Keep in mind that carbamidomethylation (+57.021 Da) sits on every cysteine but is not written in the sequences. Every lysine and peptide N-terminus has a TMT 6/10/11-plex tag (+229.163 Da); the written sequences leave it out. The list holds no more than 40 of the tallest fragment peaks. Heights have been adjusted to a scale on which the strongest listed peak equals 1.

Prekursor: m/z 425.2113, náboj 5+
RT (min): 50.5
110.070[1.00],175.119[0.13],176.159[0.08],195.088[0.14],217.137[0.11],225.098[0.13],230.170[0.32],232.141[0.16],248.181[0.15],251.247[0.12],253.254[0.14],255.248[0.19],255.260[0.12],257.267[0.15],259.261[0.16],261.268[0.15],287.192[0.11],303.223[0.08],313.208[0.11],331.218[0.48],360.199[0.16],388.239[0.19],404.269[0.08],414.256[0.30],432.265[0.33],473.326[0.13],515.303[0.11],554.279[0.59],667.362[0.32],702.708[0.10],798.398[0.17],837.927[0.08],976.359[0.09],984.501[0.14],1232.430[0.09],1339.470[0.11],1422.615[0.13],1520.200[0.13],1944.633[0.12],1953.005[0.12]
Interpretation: TTTTDDHHSVMIGHQGR (0.99)
Elemental formula: C84[13C]4H141N28[15N]O30S | Explained intensity: 62% | Bond coverage: 9 of 16
What each peak is: 110.070 imm H, 175.119 y1+, 195.088 int. GH, 225.098 int. HS, 230.170 whole tag, 232.141 y2+, 303.223 a1+, 331.218 b1+, 360.199 y3+, 404.269 a2+, 414.256 b2-H2O+, 432.265 b2+, 515.303 b3-H2O+, 554.279 y5+, 667.362 y6+, 798.398 y7+, 984.501 y9+

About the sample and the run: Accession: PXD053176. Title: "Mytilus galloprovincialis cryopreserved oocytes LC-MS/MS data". Species sampled: Mytilus galloprovincialis. Conditions of this sample: material: oocytes; multiplexed conditions: seawater control, DMSO 1.5 M, ethylene glycol 1.5 M, each cryoprotectant with flash freezing or monitored slow freezing; fraction: 5. Digested with trypsin. Measurements were performed with LTQ Orbitrap Elite as the instrument.